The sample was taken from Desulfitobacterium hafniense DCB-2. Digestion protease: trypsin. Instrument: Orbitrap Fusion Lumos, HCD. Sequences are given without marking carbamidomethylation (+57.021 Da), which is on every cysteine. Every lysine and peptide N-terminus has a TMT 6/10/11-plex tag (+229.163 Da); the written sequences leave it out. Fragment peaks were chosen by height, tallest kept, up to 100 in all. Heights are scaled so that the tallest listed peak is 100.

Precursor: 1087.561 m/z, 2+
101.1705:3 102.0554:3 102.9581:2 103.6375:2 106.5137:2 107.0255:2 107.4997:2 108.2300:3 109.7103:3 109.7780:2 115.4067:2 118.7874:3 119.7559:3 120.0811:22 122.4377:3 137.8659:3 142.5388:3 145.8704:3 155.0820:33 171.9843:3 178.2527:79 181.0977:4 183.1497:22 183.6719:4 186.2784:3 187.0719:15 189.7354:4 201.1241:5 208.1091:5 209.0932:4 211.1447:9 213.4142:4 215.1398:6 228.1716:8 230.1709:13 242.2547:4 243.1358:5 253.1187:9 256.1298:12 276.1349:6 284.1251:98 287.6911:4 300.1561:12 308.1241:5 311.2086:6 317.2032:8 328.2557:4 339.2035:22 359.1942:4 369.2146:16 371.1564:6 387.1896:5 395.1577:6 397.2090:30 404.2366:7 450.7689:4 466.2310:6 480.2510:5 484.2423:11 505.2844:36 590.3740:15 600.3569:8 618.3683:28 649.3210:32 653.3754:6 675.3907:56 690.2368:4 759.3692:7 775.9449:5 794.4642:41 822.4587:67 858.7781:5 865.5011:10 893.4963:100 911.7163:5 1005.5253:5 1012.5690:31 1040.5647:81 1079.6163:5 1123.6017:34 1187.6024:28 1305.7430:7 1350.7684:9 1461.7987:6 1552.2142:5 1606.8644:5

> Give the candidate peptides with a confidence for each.
* SSTIGFAFM(+15.99)PLQPGELSF, probability 99%

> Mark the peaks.
102.06 immonium E, 120.08 immonium F, 230.17 tag ion, 253.12 y2, 276.13 int GFA, 284.13 int PGE, 300.16 int GEL, 317.20 b1, 339.20 int PLQ, 359.19 int STIG, 387.19 int GELS, 397.21 int PGEL, 404.24 b2, 484.24 int PGELS, 505.28 b3, 590.37 a4, 600.36 b4-H2O, 618.37 b4, 649.32 y6, 675.39 b5, 759.37 y7-H2O, 794.46 a6, 822.46 b6, 865.50 a7, 893.50 b7, 1012.57 a8, 1040.56 b8, 1123.60 b9-CH4SO, 1187.60 b9, 1461.80 b12-CH4SO

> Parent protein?
S-layer domain protein (Dhaf_0491, B8FU09), residues 724 to 741.

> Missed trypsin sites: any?
No.

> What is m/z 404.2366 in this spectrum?
Peak m/z 404.2366 -> b2: the first 2 residues (SS), charge 1+.

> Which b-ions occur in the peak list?
b1, b2, b3, b4, b5, b6, b7, b8 and b9.